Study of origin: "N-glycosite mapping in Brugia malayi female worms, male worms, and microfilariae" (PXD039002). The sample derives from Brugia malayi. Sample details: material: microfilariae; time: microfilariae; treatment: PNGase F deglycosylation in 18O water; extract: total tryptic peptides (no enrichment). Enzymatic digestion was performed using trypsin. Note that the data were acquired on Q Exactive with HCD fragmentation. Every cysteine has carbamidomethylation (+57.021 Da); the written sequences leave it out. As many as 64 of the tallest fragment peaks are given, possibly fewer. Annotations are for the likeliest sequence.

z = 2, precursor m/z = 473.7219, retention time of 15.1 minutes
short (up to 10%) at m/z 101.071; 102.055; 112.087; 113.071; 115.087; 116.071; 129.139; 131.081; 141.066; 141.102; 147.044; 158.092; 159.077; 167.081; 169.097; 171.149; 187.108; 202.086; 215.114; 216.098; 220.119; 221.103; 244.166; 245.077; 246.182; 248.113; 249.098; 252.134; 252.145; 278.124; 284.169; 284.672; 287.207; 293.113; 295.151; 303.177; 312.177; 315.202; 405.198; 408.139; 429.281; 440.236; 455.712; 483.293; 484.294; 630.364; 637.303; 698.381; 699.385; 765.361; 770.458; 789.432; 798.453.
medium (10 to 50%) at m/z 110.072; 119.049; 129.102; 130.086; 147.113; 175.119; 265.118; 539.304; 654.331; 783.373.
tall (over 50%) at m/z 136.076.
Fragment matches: 175.119 y1; 312.177 y2; 440.236 y3; 539.304 y4; 654.331 y5; 783.373 y6; 293.113 b2; 408.139 b3; 158.092 y1-17; 295.151 y2-17; 637.303 y5-17; 765.361 y6-18; 265.118 a2; 245.077 internal ED; 101.071 imm Q; 102.055 imm E; 110.072 imm H; 112.087 imm R-17; 136.076 imm Y
Suggested sequence: YEDVQHR
Est. probability: 99%
Modified residues: none; Chemical formula: C40H59N13O14; Species: Brugia malayi